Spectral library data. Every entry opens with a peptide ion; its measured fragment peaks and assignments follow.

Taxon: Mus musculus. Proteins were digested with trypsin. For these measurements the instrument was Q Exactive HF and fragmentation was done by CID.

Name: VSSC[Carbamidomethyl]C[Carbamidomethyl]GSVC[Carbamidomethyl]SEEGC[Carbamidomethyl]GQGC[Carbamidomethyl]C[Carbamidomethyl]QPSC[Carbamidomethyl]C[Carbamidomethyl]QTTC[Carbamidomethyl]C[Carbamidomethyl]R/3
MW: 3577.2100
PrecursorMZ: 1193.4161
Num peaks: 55
404.176 1
495.181 4 y3
594.211 1 b5
596.231 3 y4
653.209 1
665.249 11 y10²⁺
667.752 1
697.271 6 y5
710.249 1
720.270 2 y11-H2O²⁺
729.271 3 y11²⁺
729.773 3 y11²⁺+i
738.253 2 b7
819.323 1 b8-H2O
825.331 2 y6
828.333 1
837.327 4 b8
839.321 2
870.766 1
889.304 1 y13²⁺
979.338 1 b9-H2O
985.358 2 y7
985.386 1
986.375 3
994.879 1
997.357 4 b9
1011.879 2
1047.895 1
1078.369 1
1125.372 1
1138.376 1
1150.417 1
1188.109 1
1195.112 2
1217.910 2
1233.953 1
1249.420 2
1265.975 1
1289.423 1
1330.481 12
1399.490 2 b13
1442.470 2
1492.530 2
1617.582 4 y12
1834.626 13 y14
2019.694 4 y16
2179.731 3 y17
2235.728 5
2251.744 6
2365.791 12 y19
2581.865 6 y21
2742.927 7
3544.179 4
3560.206 20
3578.213 100 parent
Probability: 0.99

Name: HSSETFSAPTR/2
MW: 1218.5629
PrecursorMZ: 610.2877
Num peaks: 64
225.098 2 b2
285.194 3
341.127 3
383.204 2
415.213 3
442.244 3
448.191 3
448.885 3
457.224 4
470.723 3
474.548 3
482.268 3
494.220 3
500.199 4
515.238 4
520.193 2
520.290 5
525.612 2
526.915 2
527.582 3
531.288 4 y5
544.270 3
547.718 3
551.216 3
580.277 3
582.306 3
584.829 3
592.268 3
592.292 5
593.272 4
601.287 22 parent-H2O²⁺
602.247 4
602.263 3
634.287 8
642.314 3
661.348 3
663.351 3
678.368 8 y6
679.316 2
713.819 3
722.339 6
734.334 10
736.343 4
736.625 2
748.343 3
776.326 5 b7
779.406 4 y7
793.399 4
826.323 3
833.397 5
847.355 3 b8
849.427 3
855.374 4
908.462 5 y8
964.430 10
995.492 9 y9
997.480 4
1006.448 4
1046.481 4
1082.514 10 y10
1083.515 14
1176.567 8
1219.572 100 parent
1220.508 45
Probability: 0.99

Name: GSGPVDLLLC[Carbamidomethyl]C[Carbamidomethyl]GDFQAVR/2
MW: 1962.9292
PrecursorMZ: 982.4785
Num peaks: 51
343.195 2
345.224 2 y3
398.207 3 b5
473.283 2 y4
477.214 2
513.232 2 b6
532.282 1
563.269 4
601.281 2
608.303 4 b7-H2O
626.318 5 b7
634.303 2
674.367 1
693.391 1
711.403 2 a8
714.364 1
721.392 7 b8-H2O
735.382 2 y6
739.402 7 b8
745.342 1
762.365 3
792.403 1 y7
834.472 3 b9-H2O
849.416 1
852.485 7 b9
883.439 1
910.960 1
952.428 5 y8
964.455 1
973.993 2
984.440 2
1012.526 2 b10
1112.462 9 y9
1112.500 1
1119.515 3
1225.548 4 y10
1225.576 2
1338.626 3 y11
1733.772 2
1763.863 2
1776.905 2
1782.829 1
1784.981 3
1818.861 3
1861.886 2
1943.905 3
1945.929 10
1962.671 3
1962.933 100
1963.103 1
1964.780 1
Probability: 0.99

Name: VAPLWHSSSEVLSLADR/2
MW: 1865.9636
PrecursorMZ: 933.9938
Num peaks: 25
567.329 4 b5
578.226 2
676.384 2
701.398 1
704.388 5 b6
773.458 1 y7
791.420 1 b7
850.948 1
884.462 2 y16²⁺
916.454 1
924.987 2 parent-H2O²⁺
989.524 1 y9
1163.594 1 y11
1300.636 2
1300.662 4 y12
1486.739 2 y13
1678.868 1 y15-H2O
1696.867 16 y15
1760.778 1
1815.791 1
1821.904 1
1845.979 2
1849.958 4
1866.973 100 parent
1869.109 2
Probability: 0.99

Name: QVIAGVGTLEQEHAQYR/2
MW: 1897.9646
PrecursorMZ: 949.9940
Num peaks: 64
228.134 1 b2
259.135 2
283.173 2
323.213 2 b3-H2O
324.196 2 b3-NH3
338.181 1 y2
341.217 1 b3
348.167 2
356.206 2
396.265 1
412.255 1 b4
413.252 1
425.236 2
440.238 2
453.255 1
466.246 2 y3
469.272 3 b5
473.277 1
509.274 1
537.285 8 y4
540.247 2
540.367 1
552.328 2
554.340 1
568.345 11 b6
607.338 2
625.360 1 b7
637.806 4 y10²⁺
658.322 2
664.400 1
666.827 3
674.342 3 y5
677.831 1
715.848 1 y12²⁺
734.855 1
737.325 1
779.889 5 y14²⁺
794.429 2
806.434 2
821.510 2
839.523 2
889.378 2
928.468 2
931.441 6 y7
931.982 2
941.462 1 parent-NH3²⁺
951.957 2
952.009 3
969.560 3
972.411 1
1002.422 1
1060.472 3 y8
1062.494 1
1069.605 2
1155.628 1
1173.577 1 y9
1331.627 2 y11
1331.666 1
1332.653 4
1458.782 1
1487.738 9 y13
1671.856 13 y15
1880.957 47
1898.974 100 parent
Probability: 0.99

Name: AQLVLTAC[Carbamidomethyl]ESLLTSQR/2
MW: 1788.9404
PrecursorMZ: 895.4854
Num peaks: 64
273.070 12
298.139 10
313.187 90 b3
326.243 11 int(LVL)
367.238 9
378.220 9
384.259 19 a4
388.096 49
390.210 19 y3
395.230 9 b4-NH3
412.256 52 b4
426.266 17
454.303 9 int(QLVL)
455.179 14
461.216 12
473.188 48
483.171 11
491.260 53 y4
501.183 71
513.306 20
525.336 13 b5
526.345 15
548.249 9
572.222 93
604.339 29 y5
605.272 23
607.263 10
608.378 38 b6-H2O
626.389 35 b6
643.257 100
645.272 21
679.425 14 b7-H2O
697.430 23 b7
717.420 12 y6
720.303 21
723.306 13
728.375 9
756.344 62
804.462 18 y7
835.329 39
897.451 10
928.442 12
933.510 10 y8
934.395 52
934.505 19
938.393 18
1033.465 51
1093.534 55 y9
1094.579 12
1146.553 15 y10-H2O
1147.555 29 y10-NH3
1164.574 49 y10
1168.602 9 b11-H2O
1183.604 11
1217.585 14
1219.591 15
1265.620 28 y11
1288.620 19
1378.709 18 y12
1380.721 10
1454.741 27
1687.796 19
1788.821 69
1789.956 23 parent
Probability: 0.99